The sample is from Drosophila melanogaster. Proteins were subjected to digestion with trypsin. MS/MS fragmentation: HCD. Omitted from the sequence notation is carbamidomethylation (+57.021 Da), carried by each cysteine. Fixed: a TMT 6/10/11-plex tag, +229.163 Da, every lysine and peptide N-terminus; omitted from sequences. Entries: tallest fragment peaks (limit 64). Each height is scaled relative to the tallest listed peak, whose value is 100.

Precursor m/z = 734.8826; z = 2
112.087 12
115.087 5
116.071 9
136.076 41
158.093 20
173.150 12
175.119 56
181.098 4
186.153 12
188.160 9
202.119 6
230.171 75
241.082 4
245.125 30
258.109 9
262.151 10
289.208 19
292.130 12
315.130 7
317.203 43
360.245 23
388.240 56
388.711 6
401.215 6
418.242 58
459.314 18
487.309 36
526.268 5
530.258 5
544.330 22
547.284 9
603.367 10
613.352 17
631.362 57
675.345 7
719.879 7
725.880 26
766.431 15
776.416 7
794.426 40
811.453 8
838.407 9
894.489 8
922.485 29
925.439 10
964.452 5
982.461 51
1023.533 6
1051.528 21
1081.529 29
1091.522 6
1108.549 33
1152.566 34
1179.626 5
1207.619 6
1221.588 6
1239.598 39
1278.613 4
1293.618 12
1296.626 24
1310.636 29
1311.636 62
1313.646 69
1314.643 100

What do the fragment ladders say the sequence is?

At charge 2+, a precursor m/z of 734.8826 gives a neutral mass of 1467.751 Da.

y series, C-terminal residue first, counted from water plus a proton (19.018):
y1 175.119: +156.101 = R
y2 262.151: +87.032 = S
y 418.242: +156.091 = possibly R, or G + V
y 547.284: +129.042 = E
y 675.345: +128.061 = Q
y 838.407: +163.062 = Y
y 925.439: +87.032 = S
y 982.461: +57.022 = G
y 1081.529: +99.068 = V
y 1152.566: +71.037 = A
MH+ minus the last y ion: 316.19 = S with the terminal +229.16

b-ion ladder, read starting at the N-terminus, from a single proton (1.007):
b1 317.203: +316.196 = S with the terminal +229.16
b2 388.240: +71.037 = A
b3 487.309: +99.069 = V
b4 544.330: +57.021 = G
b5 631.362: +87.032 = S
b6 794.426: +163.064 = Y
b7 922.485: +128.059 = Q
b8 1051.528: +129.043 = E
b9 1108.549: +57.021 = G
b10 1207.619: +99.070 = V
From the last b ion to the whole peptide (MH+ - H2O): 243.13 = possibly R + S

The assignment is SAVGSYQEGVSR, and calculation gives its mass as 1467.752 Da.

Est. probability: 0.99
What each peak is:
ion	m/z
cleaved tag	230.171
y4	418.242
b5	631.362
y1	175.119
b2	388.240
y9	982.461
b1	317.203
Y immonium	136.076
b6	794.426
b3	487.309
y11	1152.566
b9	1108.549
y2-NH3	245.125
b7	922.485
y10	1081.529
prec-H2O 2+	725.880
a2	360.245
b4	544.330
b8	1051.528
y1-NH3	158.093
a1	289.208
a3	459.314
b5-H2O	613.352
a6	766.431
internal-YQ	292.130
R-NH3 immonium	112.087
y8	925.439
y2	262.151
a5	603.367
y5	547.284
y7	838.407
internal-QE	258.109
a7	894.489
b6-H2O	776.416
y6	675.345
internal-QEG	315.130
a8	1023.533
b10	1207.619
b9-NH3	1091.522
y4-NH3	401.215
a10	1179.626
y5-NH3	530.258
y9-H2O	964.452